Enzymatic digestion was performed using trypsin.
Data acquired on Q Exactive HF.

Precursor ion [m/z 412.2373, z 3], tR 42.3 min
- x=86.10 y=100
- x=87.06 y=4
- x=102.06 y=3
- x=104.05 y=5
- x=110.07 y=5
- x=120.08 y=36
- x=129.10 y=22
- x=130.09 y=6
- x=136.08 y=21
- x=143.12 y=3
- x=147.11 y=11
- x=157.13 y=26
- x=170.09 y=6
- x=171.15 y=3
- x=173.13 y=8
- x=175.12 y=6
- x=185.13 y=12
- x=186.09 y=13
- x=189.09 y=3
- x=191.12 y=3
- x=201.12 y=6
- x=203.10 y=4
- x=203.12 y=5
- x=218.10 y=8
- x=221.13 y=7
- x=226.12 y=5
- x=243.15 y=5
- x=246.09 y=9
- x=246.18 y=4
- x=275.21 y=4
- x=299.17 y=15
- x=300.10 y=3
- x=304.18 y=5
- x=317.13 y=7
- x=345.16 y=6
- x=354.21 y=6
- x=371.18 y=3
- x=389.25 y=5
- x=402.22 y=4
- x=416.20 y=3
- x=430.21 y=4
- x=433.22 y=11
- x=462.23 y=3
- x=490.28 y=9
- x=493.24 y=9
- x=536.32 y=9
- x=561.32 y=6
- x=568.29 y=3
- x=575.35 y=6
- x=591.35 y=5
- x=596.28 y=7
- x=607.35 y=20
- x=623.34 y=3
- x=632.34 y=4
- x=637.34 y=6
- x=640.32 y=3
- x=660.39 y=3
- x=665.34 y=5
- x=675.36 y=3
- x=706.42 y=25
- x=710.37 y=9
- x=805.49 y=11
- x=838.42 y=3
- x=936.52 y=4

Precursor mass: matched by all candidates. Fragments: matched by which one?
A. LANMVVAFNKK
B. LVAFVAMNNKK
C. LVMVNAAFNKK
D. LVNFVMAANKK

Option A: LANMVVAFNKK. Looking at matched b and y ions, we get 13 for A, 4 for B, 7 for C and 4 for D.

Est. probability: 99%
Ion assignments: 86.10 imm. L/I | 87.06 imm. N | 104.05 imm. M | 120.08 imm. F | 129.10 y1-H2O | 130.09 y1-NH3 | 147.11 y1 | 157.13 a2 | 185.13 b2 | 186.09 internal AN | 218.10 internal NM-CO | 243.15 internal NK | 246.09 internal NM | 275.21 y2 | 299.17 b3 | 304.18 y5++ | 317.13 internal ANM | 345.16 internal NMV | 389.25 y3 | 402.22 a4 | 416.20 internal ANMV | 430.21 b4 | 536.32 y4 | 561.32 y10++ | 607.35 y5 | 706.42 y6 | 805.49 y7 | 936.52 y8